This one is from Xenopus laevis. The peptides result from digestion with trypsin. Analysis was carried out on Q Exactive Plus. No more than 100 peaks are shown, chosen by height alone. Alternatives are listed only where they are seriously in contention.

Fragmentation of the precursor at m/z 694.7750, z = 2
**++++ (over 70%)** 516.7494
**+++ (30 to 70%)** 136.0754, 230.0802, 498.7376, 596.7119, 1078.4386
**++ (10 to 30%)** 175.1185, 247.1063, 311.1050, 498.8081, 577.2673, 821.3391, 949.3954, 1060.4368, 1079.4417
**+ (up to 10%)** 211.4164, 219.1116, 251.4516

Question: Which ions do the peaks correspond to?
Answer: 175.1185 (y1 +R); 577.2673 (y4 +TWD); 821.3391 (y6 +ED); 949.3954 (y7 +Q); 1078.4386 (y8 +E); 311.1050 (b2 +YM[Oxidation]); 1060.4368 (y8-H2O); 247.1063 (b2-CH4SO); 136.0754 (Imm-Y); 1079.4417 (y8 isotope)

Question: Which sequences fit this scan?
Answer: YM[Oxidation]EQEDTWDR
Confidence: 99%

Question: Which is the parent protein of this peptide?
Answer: Actinin alpha 4 S homeolog isoform X2 (actn4.S, A0A8J1LN98), residues 24 to 33 (other genes whose proteins hold it: 1).

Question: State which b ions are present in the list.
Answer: b2.

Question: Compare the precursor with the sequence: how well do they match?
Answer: Computed m/z 694.7748, giving +0.3 ppm error.